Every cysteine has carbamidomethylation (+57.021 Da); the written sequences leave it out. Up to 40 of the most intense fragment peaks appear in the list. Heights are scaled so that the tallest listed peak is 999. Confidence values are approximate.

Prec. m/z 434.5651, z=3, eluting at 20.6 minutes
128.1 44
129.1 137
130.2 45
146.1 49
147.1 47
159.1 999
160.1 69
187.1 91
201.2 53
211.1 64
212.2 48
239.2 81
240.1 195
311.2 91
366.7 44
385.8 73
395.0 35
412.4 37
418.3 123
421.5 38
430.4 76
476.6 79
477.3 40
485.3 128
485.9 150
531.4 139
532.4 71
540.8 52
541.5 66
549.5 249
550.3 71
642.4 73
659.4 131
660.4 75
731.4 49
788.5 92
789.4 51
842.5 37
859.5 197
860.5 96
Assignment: SVQQAEQIRDK 0.99
Chemical formula: C53H92N18O20; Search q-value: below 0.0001; Source protein: Trigger factor (tig, A0R199); Protein positions: 275-285; Organism: Mycolicibacterium smegmatis; Observed mass: 1300.673 Da
Ion assignments:
y1-H2O	129.1
a2	159.1
b2	187.1
y6++	395.0
y3	418.3
y7++	430.4
y8-H2O++	485.3
y4	531.4
y9-H2O++	549.5
y5-NH3	642.4
y5	659.4
y5 iso1	660.4
y6	788.5
y6 iso1	789.4
y7-NH3	842.5
y7	859.5
y7 iso1	860.5

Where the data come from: Origin (species): Mycolicibacterium smegmatis. Conditions of this sample: material: whole cells; medium: Middlebrook 7H9; time: mid-exponential phase (OD600 0.8); genotype: wild type. Proteolysis: trypsin. The spectra were recorded on Orbitrap Fusion. Fragment m/z values are accurate only to about 0.5.